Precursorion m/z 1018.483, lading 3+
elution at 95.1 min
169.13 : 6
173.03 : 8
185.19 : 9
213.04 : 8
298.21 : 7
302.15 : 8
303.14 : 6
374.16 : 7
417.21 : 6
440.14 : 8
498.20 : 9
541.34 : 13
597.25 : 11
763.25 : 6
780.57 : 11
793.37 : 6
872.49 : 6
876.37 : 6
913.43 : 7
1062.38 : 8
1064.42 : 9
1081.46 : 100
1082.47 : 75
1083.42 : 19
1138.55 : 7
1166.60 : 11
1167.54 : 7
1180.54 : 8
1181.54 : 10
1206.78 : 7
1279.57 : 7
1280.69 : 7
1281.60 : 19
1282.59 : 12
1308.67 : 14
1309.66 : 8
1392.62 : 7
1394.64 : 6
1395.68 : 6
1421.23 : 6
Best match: IVDDMFETMYAEEGIGLAATQVDIHQR isolated at M+1 (long shot, 30%)
Interpreted peaks:
- 440.14: y3
- 1138.55: y10
- 1308.67: y12
- 1166.60: y21 2+
- 213.04: b2
- 1064.42: b9-H2O
- 185.19: a2
- 1309.66: y12 isotope

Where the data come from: Enzyme used for proteolysis: trypsin. For these measurements the instrument was Orbitrap Fusion and fragmentation was done by HCD. Fragments were measured at unit resolution, so match them within 0.5 m/z.